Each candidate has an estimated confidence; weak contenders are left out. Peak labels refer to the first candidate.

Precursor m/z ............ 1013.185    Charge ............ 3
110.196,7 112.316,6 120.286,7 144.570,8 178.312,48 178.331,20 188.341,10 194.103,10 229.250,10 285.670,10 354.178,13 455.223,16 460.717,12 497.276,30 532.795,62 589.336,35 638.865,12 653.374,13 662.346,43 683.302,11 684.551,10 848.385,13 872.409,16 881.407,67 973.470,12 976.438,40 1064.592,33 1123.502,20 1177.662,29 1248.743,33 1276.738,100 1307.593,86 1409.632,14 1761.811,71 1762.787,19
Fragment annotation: 976.438 y8, 1123.502 y9 +F, 1307.593 y11 +PS, 1761.811 y16, 881.407 y16++, 653.374 b7, 497.276 b11++, 1064.592 b12 +A, 532.795 b12++, 1177.662 b13 +L, 589.336 b13++, 1276.738 b14 +V, 638.865 b14++, 872.409 y16-H2O++, 1248.743 a14, 354.178 internal-PAGQ, 455.223 internal-PAGQT
Top candidate: ASLRGPAPSVGALVPAGQTPSFPDEVTEMR
Probability: 90%
Bonds covered: 8 of 29
Residues whose order the peaks leave open: A1-A7, P8-G11, P15-T19, P20-S21, P23-R30

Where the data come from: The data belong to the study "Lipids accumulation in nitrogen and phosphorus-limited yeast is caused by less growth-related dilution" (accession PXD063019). The study covers Yarrowia lipolytica and Rhodotorula toruloides. Experimental condition: strain: IFO0880; material: cells; method: label-free data-dependent acquisition, Orbitrap Fusion Lumos. The digestion used trypsin. Fragmented using HCD.